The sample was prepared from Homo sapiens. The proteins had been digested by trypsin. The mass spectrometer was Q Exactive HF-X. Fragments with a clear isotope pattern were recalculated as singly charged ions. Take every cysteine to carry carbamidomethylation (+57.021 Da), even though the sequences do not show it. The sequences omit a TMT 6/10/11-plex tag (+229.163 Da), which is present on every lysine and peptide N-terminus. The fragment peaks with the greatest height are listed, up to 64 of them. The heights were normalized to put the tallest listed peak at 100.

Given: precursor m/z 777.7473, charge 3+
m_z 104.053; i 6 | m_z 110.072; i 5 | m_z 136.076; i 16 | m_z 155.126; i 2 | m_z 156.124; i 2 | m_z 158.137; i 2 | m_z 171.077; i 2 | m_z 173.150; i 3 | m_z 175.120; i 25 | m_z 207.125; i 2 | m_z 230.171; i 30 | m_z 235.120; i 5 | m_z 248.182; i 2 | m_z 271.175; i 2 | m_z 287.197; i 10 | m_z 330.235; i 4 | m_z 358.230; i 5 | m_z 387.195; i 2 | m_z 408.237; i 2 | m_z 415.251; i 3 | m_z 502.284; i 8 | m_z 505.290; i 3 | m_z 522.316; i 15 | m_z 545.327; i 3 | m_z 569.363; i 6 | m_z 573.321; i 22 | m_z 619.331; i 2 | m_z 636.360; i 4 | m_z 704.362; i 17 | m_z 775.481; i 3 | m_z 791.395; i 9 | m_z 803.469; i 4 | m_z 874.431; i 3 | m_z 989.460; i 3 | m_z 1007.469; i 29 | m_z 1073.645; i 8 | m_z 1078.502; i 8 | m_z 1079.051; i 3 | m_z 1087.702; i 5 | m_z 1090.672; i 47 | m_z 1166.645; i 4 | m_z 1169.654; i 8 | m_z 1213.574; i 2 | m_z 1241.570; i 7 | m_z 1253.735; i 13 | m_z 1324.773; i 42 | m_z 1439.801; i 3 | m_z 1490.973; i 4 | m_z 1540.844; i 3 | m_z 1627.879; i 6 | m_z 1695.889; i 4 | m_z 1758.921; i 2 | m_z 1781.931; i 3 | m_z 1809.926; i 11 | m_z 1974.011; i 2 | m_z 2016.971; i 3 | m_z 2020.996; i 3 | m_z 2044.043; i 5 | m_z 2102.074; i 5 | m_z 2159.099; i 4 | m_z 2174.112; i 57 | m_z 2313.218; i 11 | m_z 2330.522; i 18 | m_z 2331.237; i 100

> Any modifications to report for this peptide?
Modifications to report: none.

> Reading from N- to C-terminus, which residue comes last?
The residue is arginine (R).

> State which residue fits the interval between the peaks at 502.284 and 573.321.
Spacing 71.037 -> alanine (A), residue mass 71.037.

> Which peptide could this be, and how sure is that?
GAGSAMSTDAYPKNPHLR
Confidence: firm

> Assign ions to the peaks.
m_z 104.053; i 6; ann immonium M | m_z 110.072; i 5; ann immonium H | m_z 136.076; i 16; ann immonium Y | m_z 155.126; i 2; ann none | m_z 156.124; i 2; ann none | m_z 158.137; i 2; ann none | m_z 171.077; i 2; ann none | m_z 173.150; i 3; ann none | m_z 175.120; i 25; ann y1 | m_z 207.125; i 2; ann internal PH-CO | m_z 230.171; i 30; ann tag ion | m_z 235.120; i 5; ann internal PH | m_z 248.182; i 2; ann none | m_z 271.175; i 2; ann y2-NH3 | m_z 287.197; i 10; ann none | m_z 330.235; i 4; ann a2 | m_z 358.230; i 5; ann b2 | m_z 387.195; i 2; ann none | m_z 408.237; i 2; ann y3-NH3 | m_z 415.251; i 3; ann b3 | m_z 502.284; i 8; ann b4 | m_z 505.290; i 3; ann y4-NH3 | m_z 522.316; i 15; ann y4 | m_z 545.327; i 3; ann a5 | m_z 569.363; i 6; ann internal PKN | m_z 573.321; i 22; ann b5 | m_z 619.331; i 2; ann y5-NH3 | m_z 636.360; i 4; ann y5 | m_z 704.362; i 17; ann b6 | m_z 775.481; i 3; ann none | m_z 791.395; i 9; ann b7 | m_z 803.469; i 4; ann none | m_z 874.431; i 3; ann b8-H2O | m_z 989.460; i 3; ann b9-H2O | m_z 1007.469; i 29; ann b9 | m_z 1073.645; i 8; ann y7-NH3 | m_z 1078.502; i 8; ann b10 | m_z 1079.051; i 3; ann none | m_z 1087.702; i 5; ann none | m_z 1090.672; i 47; ann y7 | m_z 1166.645; i 4; ann none | m_z 1169.654; i 8; ann none | m_z 1213.574; i 2; ann a11 | m_z 1241.570; i 7; ann b11 | m_z 1253.735; i 13; ann y8 | m_z 1324.773; i 42; ann y9 | m_z 1439.801; i 3; ann y10 | m_z 1490.973; i 4; ann none | m_z 1540.844; i 3; ann y11 | m_z 1627.879; i 6; ann y12 | m_z 1695.889; i 4; ann b13 | m_z 1758.921; i 2; ann y13 | m_z 1781.931; i 3; ann a14 | m_z 1809.926; i 11; ann b14 | m_z 1974.011; i 2; ann y16 | m_z 2016.971; i 3; ann none | m_z 2020.996; i 3; ann none | m_z 2044.043; i 5; ann b16 | m_z 2102.074; i 5; ann none | m_z 2159.099; i 4; ann none | m_z 2174.112; i 57; ann none | m_z 2313.218; i 11; ann none | m_z 2330.522; i 18; ann none | m_z 2331.237; i 100; ann precursor

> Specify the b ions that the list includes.
b2, b3, b4, b5, b6, b7, b9, b10, b11, b13, b14 and b16.

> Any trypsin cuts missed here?
n = 1; after K13.

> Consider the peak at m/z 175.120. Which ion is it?
The ion y1 gives the peak at m/z 175.120; it corresponds to the last residue (R), charge 1+.

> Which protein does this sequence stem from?
Synaptosomal-associated protein 29 (SNAP29, O95721), residues 179 to 196.